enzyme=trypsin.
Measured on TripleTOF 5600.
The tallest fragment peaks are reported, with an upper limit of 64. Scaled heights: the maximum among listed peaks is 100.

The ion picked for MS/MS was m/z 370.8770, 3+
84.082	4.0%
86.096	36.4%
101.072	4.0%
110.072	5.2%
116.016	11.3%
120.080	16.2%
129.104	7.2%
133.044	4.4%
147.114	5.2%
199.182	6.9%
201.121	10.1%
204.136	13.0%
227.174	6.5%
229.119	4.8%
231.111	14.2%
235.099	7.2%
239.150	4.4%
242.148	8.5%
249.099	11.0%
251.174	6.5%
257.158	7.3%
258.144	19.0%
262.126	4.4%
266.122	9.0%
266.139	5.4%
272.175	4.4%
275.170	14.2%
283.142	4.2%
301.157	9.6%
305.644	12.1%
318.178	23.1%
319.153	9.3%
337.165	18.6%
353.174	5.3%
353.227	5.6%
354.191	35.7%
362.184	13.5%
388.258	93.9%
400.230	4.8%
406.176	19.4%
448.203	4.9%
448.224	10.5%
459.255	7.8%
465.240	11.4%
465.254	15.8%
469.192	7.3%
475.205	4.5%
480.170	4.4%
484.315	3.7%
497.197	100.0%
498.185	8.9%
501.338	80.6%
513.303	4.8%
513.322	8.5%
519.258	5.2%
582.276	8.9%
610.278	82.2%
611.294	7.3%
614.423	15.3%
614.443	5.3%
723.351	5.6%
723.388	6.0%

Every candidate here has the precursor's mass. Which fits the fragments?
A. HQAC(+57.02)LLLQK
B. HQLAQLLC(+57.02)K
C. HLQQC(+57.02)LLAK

It is A, HQAC(+57.02)LLLQK. b and y ions with a match: 14 for A, 2 for B and 1 for C.

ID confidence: firm
Assigned peaks:
y1	147.114
y2	275.170
y3	388.258
y4	501.338
y4^2	251.174
y5	614.423
b2	266.122
b3	337.165
b4	497.197
b4^2	249.099
b5	610.278
b5^2	305.644
b6	723.351
b6^2	362.184
y1-18	129.104
y2-17	258.144
y4-17	484.315
b3-18	319.153
b4-17	480.170
b6-18^2	353.174
internal LL-28	199.182
internal LL	227.174
internal LQ	242.148
Imm-K-17	84.082
Imm-L/I	86.096
Imm-Q	101.072
Imm-H	110.072
Imm-C(cam)	133.044